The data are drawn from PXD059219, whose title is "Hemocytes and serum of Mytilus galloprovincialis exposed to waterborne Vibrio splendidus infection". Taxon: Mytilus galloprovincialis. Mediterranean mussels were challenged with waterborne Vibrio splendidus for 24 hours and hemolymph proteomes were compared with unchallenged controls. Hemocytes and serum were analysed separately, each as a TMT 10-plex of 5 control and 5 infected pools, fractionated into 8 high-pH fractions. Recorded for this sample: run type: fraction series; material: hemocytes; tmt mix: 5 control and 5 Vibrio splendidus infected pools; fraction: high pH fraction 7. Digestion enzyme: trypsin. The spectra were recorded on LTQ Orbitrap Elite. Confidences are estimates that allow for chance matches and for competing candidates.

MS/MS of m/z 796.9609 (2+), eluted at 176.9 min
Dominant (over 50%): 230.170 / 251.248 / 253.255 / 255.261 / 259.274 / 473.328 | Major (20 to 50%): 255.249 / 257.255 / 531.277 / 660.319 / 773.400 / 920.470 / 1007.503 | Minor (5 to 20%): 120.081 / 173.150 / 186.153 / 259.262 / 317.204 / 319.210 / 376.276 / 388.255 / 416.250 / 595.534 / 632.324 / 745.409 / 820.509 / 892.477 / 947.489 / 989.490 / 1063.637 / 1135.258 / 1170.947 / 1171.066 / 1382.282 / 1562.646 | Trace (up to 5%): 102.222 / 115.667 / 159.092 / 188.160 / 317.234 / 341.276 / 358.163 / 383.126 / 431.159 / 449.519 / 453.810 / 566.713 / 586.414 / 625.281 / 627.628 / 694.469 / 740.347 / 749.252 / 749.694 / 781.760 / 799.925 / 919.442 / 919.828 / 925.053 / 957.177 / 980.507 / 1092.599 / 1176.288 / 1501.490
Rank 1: (+229.16)-WDELFSIPK(+229.16) (confident)
Error: +3.6 ppm; Cleavages seen: 8 of 8; Protein: phosphoenolpyruvate carboxykinase (GTP) (MGAL_10B018446, A0A8B6CG53); Neutral mass: 1591.907 Da; Stretches of unproven order: none
Identified fragments: 120.081 [imm(F)] | 159.092 [imm(W)] | 230.170 [whole tag] | 358.163 [internal DEL] | 376.276 [y1] | 388.255 [a1] | 416.250 [b1] | 473.328 [y2] | 531.277 [b2] | 586.414 [y3] | 632.324 [a3] | 660.319 [b3] | 745.409 [a4] | 773.400 [b4] | 820.509 [y5] | 892.477 [a5] | 920.470 [b5] | 989.490 [b6-H2O] | 1007.503 [b6]